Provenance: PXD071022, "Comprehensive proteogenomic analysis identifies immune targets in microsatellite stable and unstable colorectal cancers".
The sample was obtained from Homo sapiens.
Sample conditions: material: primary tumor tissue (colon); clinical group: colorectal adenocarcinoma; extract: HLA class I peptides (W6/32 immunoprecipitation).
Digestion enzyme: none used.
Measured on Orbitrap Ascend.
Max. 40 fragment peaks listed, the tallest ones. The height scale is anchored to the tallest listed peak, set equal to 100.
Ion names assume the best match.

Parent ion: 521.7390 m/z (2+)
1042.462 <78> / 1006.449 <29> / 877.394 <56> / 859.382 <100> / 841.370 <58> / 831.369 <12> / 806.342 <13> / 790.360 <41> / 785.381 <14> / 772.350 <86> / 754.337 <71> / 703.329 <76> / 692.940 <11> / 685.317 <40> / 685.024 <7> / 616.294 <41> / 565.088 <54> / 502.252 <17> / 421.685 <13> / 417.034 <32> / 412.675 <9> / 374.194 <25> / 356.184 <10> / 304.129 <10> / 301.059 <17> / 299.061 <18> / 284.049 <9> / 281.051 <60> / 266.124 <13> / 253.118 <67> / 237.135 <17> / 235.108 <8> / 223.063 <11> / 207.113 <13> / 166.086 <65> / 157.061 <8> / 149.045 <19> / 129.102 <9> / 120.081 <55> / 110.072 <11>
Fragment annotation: y1 +F at 166.086 | y2 +S at 253.118 | y7 at 806.342 | b2 +VH at 237.135 | b3 +H at 374.194 | b4 +Q at 502.252 | b5 +N at 616.294 | b6 +S at 703.329 | b7 +S at 790.360 | b8 +S at 877.394 | y2-H2O at 235.108 | b3-H2O at 356.184 | b6-H2O at 685.317 | b7-H2O at 772.350 | b8-H2O at 859.382 | int(HQ) at 266.124 | imm H at 110.072 | imm F at 120.081
First choice: VHHQNSSSF
P(correct): 0.99
Lower-ranked matches: none found
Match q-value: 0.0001
Source protein: Cholesterol 25-hydroxylase (CH25H, O95992)
Position in protein: 159-167
Species: Homo sapiens